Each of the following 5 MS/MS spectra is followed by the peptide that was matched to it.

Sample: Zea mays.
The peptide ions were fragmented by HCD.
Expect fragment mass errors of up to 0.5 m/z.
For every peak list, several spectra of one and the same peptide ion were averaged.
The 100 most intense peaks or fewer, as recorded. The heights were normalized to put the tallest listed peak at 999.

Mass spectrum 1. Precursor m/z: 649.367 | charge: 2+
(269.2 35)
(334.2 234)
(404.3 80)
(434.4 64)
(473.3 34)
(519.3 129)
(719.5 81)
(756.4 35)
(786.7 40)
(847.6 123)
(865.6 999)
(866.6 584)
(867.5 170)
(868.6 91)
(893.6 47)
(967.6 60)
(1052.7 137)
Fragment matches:
404.3	y4
865.6	y9
334.2	b3
847.6	y9-H2O
866.6	y9 13C
Likeliest peptide: FVSVPGGHLGISK (prob. 90%)
Explained intensity: 69%

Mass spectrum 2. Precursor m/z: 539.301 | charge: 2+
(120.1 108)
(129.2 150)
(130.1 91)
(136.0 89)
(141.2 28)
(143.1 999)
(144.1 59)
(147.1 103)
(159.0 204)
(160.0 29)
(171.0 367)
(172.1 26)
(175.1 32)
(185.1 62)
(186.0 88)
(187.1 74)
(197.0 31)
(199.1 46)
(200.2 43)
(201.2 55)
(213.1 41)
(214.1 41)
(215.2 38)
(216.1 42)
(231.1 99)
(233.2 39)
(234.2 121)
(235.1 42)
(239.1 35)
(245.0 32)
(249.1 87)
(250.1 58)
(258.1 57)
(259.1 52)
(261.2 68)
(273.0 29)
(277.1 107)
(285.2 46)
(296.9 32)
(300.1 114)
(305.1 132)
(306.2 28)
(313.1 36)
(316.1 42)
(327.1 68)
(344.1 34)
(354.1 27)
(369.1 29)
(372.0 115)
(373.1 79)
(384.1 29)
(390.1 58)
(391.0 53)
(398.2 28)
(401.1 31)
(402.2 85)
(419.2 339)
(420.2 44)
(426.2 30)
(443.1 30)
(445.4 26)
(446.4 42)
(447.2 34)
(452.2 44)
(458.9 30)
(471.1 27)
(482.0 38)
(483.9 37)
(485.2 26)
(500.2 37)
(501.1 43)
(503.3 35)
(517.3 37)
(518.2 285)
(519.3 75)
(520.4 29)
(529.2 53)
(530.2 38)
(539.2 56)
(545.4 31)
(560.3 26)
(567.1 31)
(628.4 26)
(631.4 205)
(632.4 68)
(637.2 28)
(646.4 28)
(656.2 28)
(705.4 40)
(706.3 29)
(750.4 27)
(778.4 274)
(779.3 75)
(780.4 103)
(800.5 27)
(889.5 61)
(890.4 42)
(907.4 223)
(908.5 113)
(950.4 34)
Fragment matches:
147.1	y1
234.2	y2
305.1	y3
419.2	y4
518.2	y5
631.4	y6
778.4	y7
907.4	y8
171.0	b2
300.1	b3
560.3	b5
216.1	y2-H2O
402.2	y4-NH3
889.5	y8-H2O
143.1	a2
120.1	Imm-F
420.2	y4 13C
519.3	y5 13C
632.4	y6 13C
779.3	y7 13C
908.5	y8 13C
Likeliest peptide: GIEFLVNASK (prob. 99%)
Explained intensity: 50%

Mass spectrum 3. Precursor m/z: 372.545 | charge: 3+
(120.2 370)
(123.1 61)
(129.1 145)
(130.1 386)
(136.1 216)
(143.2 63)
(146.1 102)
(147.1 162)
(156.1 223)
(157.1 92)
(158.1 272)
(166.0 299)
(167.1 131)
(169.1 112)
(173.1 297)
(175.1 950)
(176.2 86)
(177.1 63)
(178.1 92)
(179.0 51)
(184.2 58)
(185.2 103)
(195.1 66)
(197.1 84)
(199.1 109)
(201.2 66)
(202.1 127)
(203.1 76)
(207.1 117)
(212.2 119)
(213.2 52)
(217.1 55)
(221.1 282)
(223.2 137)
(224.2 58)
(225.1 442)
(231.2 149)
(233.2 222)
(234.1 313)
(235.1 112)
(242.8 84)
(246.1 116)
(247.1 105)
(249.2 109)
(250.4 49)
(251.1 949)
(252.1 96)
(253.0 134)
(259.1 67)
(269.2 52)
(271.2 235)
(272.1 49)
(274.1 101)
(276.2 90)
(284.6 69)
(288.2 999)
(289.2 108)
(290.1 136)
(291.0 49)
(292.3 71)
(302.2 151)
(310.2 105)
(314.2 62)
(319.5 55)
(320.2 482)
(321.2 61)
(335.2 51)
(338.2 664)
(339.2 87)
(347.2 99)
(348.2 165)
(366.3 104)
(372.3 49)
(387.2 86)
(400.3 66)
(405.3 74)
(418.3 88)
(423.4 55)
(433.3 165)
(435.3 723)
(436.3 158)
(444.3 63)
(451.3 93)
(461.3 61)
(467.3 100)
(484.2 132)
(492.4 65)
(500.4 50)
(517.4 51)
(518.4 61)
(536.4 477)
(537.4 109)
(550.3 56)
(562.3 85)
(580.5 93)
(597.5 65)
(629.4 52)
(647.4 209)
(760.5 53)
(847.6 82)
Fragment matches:
175.1	y1
288.2	y2
435.3	y3
536.4	y4
251.1	b2
338.2	b3
451.3	b4
158.1	y1-NH3
271.2	y2-NH3
518.4	y4-H2O
760.5	y6-H2O
233.2	b2-H2O
320.2	b3-H2O
562.3	b5-H2O
223.2	a2
310.2	a3
433.3	y7(2+) or b4-H2O
120.2	Imm-F
436.3	y3 13C
537.4	y4 13C
Likeliest peptide: IHSLETFLR (prob. 99%)
Explained intensity: 45%

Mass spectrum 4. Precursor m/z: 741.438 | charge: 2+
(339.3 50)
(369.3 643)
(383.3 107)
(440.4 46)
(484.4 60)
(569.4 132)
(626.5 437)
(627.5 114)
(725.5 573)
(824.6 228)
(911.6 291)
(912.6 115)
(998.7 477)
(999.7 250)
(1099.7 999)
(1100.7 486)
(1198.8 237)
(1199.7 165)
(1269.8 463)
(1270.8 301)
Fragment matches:
369.3	y3
569.4	y5
626.5	y6
725.5	y7
824.6	y8
911.6	y9
998.7	y10
1099.7	y11
1198.8	y12
1269.8	y13
383.3	b4
484.4	b5
627.5	y6 13C
912.6	y9 13C
999.7	y10 13C
1100.7	y11 13C
1199.7	y12 13C
1270.8	y13 13C
Likeliest peptide: IVAVTSSVVGSLPPR (prob. 99%)
Explained intensity: 98%

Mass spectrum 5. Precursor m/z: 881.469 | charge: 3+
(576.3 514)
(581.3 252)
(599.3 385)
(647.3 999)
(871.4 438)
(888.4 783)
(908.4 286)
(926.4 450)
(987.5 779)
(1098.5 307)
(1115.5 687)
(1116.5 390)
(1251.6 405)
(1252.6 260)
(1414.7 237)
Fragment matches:
576.3	y5
647.3	y6
888.4	y8
987.5	y9
1115.5	y10
599.3	b6
926.4	b9
1251.6	b12
1414.7	b13
871.4	y8-NH3
1098.5	y10-NH3
581.3	b6-H2O
908.4	b9-H2O
1116.5	y10 13C
1252.6	b12 13C
Likeliest peptide: ILLDGSPETPIDYIQVQIANVESK (prob. 90%)
Explained intensity: 100%